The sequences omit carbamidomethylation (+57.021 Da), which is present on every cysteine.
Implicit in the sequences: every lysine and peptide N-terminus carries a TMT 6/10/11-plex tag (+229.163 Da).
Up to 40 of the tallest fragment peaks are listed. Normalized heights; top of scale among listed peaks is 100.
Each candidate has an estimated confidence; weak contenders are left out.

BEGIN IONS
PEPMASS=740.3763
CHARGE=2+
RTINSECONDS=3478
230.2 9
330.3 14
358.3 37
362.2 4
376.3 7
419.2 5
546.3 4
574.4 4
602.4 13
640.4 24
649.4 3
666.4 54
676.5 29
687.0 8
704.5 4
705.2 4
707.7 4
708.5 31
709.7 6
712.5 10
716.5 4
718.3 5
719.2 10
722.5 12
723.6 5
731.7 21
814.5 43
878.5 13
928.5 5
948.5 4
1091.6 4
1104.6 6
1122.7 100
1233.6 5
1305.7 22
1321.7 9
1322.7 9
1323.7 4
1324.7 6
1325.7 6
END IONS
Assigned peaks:
330.3 a1
358.3 b1
574.4 a3
602.4 b3
649.4 y5-NH3
666.4 y5
731.7 prec-H2O++
814.5 b5
878.5 y7
928.5 b6
1091.6 b7
1104.6 y9-H2O
1122.7 y9
1305.7 b9
Ranking:
1. QPFPDNYVDR | 0.99
Modifications: only the fixed ones; Mass error: +1.6 ppm; Explained intensity: 60%; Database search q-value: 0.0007; Species: Homo sapiens; Neutral mass: 1478.738 Da

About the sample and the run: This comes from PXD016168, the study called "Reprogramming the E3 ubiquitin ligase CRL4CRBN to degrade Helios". organism=Homo sapiens. Experimental condition: run type: fraction series; strain: Jurkat; material: cells; health: T-cell acute lymphoblastic leukemia cell line; time: 4 hours; tmt channels: vehicle (DMSO) x3, ALV1 1 µM, ALV2 1 µM; fraction: 17. The enzyme used for digestion was trypsin. How were the spectra acquired? On Orbitrap Fusion Lumos, using CID. Fragment masses are of low resolution, good to about 0.5 m/z.